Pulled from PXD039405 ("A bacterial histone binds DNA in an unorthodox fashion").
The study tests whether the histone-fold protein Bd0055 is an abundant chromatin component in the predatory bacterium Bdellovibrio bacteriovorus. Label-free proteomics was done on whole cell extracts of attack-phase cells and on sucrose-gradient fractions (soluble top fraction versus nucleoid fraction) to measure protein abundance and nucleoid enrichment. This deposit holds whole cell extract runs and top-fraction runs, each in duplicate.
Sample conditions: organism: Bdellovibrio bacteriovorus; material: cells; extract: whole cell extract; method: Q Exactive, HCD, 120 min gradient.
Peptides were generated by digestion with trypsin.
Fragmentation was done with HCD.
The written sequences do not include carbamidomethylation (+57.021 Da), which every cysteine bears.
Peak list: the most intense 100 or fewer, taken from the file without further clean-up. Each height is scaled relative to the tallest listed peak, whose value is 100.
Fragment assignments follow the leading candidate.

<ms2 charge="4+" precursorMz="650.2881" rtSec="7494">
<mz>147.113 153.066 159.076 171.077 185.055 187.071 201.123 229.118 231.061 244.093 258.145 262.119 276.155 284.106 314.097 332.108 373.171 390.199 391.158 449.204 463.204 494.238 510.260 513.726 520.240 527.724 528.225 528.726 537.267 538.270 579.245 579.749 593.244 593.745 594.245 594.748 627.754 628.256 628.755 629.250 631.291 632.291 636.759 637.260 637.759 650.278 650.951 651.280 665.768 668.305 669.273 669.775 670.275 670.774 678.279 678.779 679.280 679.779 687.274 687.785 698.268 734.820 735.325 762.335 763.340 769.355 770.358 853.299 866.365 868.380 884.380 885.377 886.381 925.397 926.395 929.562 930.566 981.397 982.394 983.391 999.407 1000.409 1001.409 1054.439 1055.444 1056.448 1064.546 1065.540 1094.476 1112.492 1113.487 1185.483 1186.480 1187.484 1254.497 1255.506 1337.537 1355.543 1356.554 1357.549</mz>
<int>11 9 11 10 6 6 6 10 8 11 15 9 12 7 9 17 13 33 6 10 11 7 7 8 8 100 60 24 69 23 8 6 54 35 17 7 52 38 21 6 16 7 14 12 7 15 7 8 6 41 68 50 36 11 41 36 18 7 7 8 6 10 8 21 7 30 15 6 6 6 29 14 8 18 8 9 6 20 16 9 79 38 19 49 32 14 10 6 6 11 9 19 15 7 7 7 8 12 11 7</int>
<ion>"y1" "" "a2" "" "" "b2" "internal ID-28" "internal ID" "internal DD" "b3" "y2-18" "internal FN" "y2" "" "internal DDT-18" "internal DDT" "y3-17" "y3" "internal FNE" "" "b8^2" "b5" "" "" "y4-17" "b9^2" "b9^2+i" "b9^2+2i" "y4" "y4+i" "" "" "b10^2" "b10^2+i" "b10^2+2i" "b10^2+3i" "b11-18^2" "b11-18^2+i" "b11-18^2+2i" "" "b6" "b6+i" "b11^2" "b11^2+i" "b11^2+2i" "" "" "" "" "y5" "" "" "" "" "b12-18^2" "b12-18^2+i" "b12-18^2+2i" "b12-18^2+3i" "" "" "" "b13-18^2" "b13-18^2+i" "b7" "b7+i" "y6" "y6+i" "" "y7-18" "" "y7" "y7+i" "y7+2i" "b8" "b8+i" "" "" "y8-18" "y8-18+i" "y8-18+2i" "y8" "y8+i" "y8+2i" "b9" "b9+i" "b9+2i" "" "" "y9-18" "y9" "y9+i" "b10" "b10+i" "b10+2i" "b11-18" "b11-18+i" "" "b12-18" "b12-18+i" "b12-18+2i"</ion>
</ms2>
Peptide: DAGIHHMYEMSTLIDDTMFNEK
P(correct): 0.99
Modified residues: none | Formula: C111H168N28O38S3 | Backbone bonds with an ion: 18 of 21 | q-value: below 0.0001 | Protein match: Citrate synthase (B9G79_15575, A0A1Z3NBN3) | Position in protein: 288-309 | Species: Bdellovibrio bacteriovorus | Neutral mass: 2597.123 Da | Order not shown by the fragments: D1-A2, I4-H5, T12-L13